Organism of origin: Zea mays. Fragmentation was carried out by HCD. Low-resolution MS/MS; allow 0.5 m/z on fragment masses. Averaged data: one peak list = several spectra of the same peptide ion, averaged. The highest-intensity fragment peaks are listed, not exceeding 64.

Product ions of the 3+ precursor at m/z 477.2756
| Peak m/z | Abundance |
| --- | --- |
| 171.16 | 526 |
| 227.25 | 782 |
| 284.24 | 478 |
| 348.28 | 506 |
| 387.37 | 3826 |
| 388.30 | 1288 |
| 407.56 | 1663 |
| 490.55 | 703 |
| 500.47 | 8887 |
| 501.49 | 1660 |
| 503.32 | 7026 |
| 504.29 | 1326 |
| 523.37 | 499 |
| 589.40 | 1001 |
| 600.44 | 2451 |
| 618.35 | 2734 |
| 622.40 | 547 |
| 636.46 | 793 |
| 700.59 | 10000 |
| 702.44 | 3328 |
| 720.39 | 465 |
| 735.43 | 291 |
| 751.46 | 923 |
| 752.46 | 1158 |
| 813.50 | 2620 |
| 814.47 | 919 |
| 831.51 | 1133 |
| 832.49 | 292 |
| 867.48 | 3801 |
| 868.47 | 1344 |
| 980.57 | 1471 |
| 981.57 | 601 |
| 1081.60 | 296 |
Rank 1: RGSSDNITVIIVR
Conf.: near certain, 99%
Intensity explained: 61%; Backbone bonds with an ion: 6 of 12
Peak assignments: y3 at 387.37 | y4 at 500.47 | y6 at 700.59 | y7++ at 407.56 | b5 at 503.32 | b8 at 831.51 | b3-NH3 at 284.24 | a6 at 589.40 | b8-H2O or y7 at 813.50 | y4 13C at 501.49 | b5 13C at 504.29 | b8 13C at 832.49